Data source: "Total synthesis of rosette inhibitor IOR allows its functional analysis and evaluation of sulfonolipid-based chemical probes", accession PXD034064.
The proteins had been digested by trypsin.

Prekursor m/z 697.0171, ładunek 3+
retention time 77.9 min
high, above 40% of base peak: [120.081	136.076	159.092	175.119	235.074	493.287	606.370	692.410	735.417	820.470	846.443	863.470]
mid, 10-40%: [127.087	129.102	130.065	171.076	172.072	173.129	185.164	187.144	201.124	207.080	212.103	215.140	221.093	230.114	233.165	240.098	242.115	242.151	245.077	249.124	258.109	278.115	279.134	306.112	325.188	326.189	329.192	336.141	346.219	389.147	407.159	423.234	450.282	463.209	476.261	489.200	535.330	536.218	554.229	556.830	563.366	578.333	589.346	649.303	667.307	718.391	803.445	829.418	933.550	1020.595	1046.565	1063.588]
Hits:
1) M[+15.9949]SATFIGNSTSIQELFK[+43.0058]R [0.90]
Modified residues: oxidation on M1 and carbamylation on K17; Elemental formula: C90H145N25O30S; Mass error: -0.7 ppm; Intensity explained: 61%; Backbone bonds with an ion: 12 of 17; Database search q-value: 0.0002; Measured neutral mass: 2088.029 Da; Order taken from the database: M1-S2, G7-T10, S11-I12
What each peak is: 175.12: y_1 | 120.08: imm F | 863.47: y_6 | 235.07: b_2 | 846.44: y_6-NH3 | 606.37: y_4 | 735.42: y_5 | 493.29: y_3 | 306.11: b_3 | 173.13: int(SI-CO) | 346.22: y_2 | 536.22: b_5-H2O | 171.08: b_2-CH4SO | 667.31: b_6 | 1063.59: y_8 | 258.11: int(QE) | 172.07: int(GN) | 718.39: y_5-NH3 | 476.26: y_3-NH3 | 649.30: b_6-H2O | 329.19: y_2-NH3 | 240.10: int(QE-H2O) | 230.11: int(QE-CO) | 554.23: b_5 | 201.12: int(SI) | 589.35: y_4-NH3 | 207.08: a_2 | 249.12: int(TF) | 423.23: y_6-H2O(2+) | 407.16: b_4 | 242.15: int(IQ) | 389.15: b_4-H2O | 278.12: a_3 | 242.12: b_3-CH4SO | 1046.57: y_8-NH3